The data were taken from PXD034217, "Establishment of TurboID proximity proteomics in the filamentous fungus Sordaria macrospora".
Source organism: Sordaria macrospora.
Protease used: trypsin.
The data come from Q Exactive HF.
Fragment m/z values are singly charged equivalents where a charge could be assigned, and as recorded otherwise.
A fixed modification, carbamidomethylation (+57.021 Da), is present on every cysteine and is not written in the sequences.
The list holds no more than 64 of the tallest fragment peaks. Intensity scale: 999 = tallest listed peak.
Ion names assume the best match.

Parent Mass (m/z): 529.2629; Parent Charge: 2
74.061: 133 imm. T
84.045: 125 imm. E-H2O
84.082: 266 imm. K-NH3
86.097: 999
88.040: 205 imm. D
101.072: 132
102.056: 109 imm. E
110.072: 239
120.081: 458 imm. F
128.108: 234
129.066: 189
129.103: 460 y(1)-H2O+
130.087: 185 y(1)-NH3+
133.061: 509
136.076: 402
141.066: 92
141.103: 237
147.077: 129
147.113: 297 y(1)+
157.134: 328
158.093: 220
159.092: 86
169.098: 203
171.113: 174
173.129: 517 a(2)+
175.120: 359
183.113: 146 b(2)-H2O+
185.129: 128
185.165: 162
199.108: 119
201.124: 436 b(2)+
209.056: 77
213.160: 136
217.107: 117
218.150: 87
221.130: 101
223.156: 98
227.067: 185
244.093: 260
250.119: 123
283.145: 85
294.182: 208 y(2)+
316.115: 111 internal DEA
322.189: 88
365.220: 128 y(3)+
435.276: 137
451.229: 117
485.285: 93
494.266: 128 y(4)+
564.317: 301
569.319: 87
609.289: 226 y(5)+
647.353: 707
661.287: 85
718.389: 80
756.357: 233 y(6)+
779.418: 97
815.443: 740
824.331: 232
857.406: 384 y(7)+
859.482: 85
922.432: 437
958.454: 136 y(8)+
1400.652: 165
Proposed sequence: VTTFDEAFK, 99%
Modified residues: none
Elemental formula: C49H72N10O16
Calculated mass: 1056.5128 Da
Intensity explained: 34%
Backbone bonds with an ion: 8 of 8
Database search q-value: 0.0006
From protein: AAA+ ATPase domain-containing protein (SMACR_09086, A0A8S8ZFV6)
Taxon: Sordaria macrospora